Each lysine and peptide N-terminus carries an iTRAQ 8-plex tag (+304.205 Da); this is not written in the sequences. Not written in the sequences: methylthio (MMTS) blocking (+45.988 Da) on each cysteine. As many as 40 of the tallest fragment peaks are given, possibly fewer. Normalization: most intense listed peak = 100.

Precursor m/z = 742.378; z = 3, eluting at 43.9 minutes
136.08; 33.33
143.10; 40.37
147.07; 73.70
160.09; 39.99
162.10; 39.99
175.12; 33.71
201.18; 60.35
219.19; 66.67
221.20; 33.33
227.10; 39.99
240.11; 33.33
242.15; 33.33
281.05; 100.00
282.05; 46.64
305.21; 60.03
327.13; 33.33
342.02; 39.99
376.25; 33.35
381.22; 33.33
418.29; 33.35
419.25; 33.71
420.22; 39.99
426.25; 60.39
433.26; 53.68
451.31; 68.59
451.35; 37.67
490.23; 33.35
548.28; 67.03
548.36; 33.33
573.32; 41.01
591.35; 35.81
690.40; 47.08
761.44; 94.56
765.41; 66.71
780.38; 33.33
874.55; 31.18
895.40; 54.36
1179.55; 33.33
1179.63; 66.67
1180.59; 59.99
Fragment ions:
ion	m/z
b5+	761.44
y5+	548.28
y8+	895.40
b4+	690.40
b3-H2O+	573.32
y4+	420.22
b3+	591.35
y1+	175.12
y7+	780.38
b6+	874.55
Hits:
  QGTVALQEAQDTMQGTSR 0.90
Bond coverage: 9 of 17; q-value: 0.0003; From protein: Laminin subunit beta-3 (LAMB3, Q13751); Order taken from the database: Q1-T3, Q7-Q10, T12-M13, G15-S17

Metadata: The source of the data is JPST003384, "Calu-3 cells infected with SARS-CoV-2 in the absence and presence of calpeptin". organism=Homo sapiens. Conditions of this sample: strain: Calu-3; material: cells. Enzyme: trypsin. Recorded on TripleTOF 5600.